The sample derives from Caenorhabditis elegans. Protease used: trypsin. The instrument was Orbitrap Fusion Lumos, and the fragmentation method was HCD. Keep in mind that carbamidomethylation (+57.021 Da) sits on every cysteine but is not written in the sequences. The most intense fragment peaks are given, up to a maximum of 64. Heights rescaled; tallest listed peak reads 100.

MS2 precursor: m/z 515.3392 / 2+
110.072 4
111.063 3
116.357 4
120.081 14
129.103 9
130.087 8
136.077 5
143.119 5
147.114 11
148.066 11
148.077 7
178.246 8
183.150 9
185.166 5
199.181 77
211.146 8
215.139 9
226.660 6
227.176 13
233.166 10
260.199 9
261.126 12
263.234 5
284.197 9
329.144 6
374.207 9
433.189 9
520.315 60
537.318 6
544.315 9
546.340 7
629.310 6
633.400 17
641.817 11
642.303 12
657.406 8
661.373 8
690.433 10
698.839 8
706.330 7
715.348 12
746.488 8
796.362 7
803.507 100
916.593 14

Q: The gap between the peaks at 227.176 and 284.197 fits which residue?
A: They sit 57.021 apart, and that matches glycine (G) (residue mass 57.021).

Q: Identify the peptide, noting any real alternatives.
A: {"IIGILPYIK": "very strong"}

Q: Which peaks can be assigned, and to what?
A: {"y1-H2O": 129.103, "y1-NH3": 130.087, "Y immonium": 136.077, "y1": 147.114, "int LP-CO": 183.150, "a2": 199.181, "int LP": 211.146, "b2": 227.176, "y2": 260.199, "int PY": 261.126, "b3": 284.197, "int LPY": 374.207, "y4": 520.315, "y5": 633.400, "y6": 746.488, "y7": 803.507, "y8": 916.593}

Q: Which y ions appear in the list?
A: y1, y2, y4, y5, y6, y7 and y8.

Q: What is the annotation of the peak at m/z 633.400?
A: The ion y5 accounts for m/z 633.400: the last 5 residues (LPYIK), charge 1+.

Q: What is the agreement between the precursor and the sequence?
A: theoretical_mz=515.3390; error=+0.4 ppm.